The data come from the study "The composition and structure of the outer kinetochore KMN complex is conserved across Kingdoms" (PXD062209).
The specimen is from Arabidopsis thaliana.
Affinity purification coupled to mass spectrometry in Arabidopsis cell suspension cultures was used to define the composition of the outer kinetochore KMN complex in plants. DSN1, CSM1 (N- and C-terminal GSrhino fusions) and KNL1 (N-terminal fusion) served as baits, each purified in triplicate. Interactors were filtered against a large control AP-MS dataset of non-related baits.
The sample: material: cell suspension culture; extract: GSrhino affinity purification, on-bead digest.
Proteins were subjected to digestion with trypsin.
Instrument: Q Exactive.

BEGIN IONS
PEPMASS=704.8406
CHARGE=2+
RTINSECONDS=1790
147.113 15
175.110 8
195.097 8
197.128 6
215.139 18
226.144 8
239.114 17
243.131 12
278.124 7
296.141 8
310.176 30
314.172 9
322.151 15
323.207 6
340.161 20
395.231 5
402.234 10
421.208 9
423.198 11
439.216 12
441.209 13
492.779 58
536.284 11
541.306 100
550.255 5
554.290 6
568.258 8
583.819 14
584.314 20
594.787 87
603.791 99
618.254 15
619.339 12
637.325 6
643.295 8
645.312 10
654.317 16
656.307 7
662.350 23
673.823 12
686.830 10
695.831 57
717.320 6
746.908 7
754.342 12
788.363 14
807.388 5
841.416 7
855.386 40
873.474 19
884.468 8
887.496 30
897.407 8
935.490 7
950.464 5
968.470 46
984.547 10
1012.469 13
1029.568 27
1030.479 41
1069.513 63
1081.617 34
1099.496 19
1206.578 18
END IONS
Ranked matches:
* TTHTITWEEYK (very high)
Molecular formula: C64H93N15O21 | Calculated mass: 1407.6670 Da | Precursor mass error: -0.3 ppm | Explained intensity: 54% | Cleavages seen: 10 of 10 | Observed mass: 1407.667 Da
Fragment assignments:
  147.113 y1
  310.176 y2
  439.216 y3
  568.258 y4
  754.342 y5
  855.386 y6
  968.470 y7
  1069.513 y8
  1206.578 y9
  603.791 y9^2+
  654.317 y10^2+
  340.161 b3
  441.209 b4
  554.290 b5
  841.416 b7
  421.208 b7^2+
  1099.496 b9
  550.255 b9^2+
  950.464 y7-H2O
  594.787 y9-H2O^2+
  645.312 y10-H2O^2+
  322.151 b3-H2O
  423.198 b4-H2O
  536.284 b5-H2O
  637.325 b6-H2O
  175.110 a2
  695.831 p-H2O^2+
  197.128 int TI-H2O
  215.139 int TI
  239.114 int TH